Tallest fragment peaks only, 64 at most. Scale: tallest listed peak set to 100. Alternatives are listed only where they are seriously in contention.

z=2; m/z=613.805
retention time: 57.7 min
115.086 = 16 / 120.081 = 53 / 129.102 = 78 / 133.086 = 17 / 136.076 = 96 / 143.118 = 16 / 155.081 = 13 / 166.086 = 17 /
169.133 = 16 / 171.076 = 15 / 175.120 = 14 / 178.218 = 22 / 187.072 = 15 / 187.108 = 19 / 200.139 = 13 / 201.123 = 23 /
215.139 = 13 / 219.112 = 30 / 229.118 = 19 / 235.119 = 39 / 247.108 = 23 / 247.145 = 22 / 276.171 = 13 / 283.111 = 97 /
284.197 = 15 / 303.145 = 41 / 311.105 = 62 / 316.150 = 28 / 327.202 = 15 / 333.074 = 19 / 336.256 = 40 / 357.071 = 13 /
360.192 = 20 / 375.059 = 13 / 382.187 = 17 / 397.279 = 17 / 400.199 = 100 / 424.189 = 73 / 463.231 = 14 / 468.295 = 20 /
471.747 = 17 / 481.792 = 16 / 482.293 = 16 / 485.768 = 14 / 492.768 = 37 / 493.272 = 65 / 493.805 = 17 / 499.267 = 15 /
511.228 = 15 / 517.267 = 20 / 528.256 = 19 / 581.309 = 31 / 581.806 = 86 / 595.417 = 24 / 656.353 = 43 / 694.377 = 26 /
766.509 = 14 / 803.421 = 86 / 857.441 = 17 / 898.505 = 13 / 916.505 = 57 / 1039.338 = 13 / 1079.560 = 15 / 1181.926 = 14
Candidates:
1. M(ox)YIFKQPHF	99%
Bonds covered: 8 of 8
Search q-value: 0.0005
Protein match: Phytanoyl-CoA dioxygenase domain-containing protein 1 (PHYHD1, Q5SRE7)
Location: 141-149
Observed mass: 1225.595 Da
Peak labels: 166.086 y1, 303.145 y2, 400.199 y3, 528.256 y4, 656.353 y5, 803.421 y6, 916.505 y7, 1079.560 y8, 311.105 b2, 424.189 b3, 382.187 y3-18, 511.228 y4-17, 247.108 b2-64, 360.192 b3-64, 283.111 a2, 581.806 precursor-64^2, 235.119 int. PH, 276.171 int. FK, 120.081 imm. F, 136.076 imm. Y

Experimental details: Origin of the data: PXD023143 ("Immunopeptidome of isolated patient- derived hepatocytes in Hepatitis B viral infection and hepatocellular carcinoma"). The sample was prepared from Homo sapiens. Recorded for this sample: extract: HLA-I bound peptides (immunoprecipitation). The analysis was done without digesting the sample with a protease. The mass spectrometer used was Orbitrap Fusion Lumos, with HCD as the fragmentation method.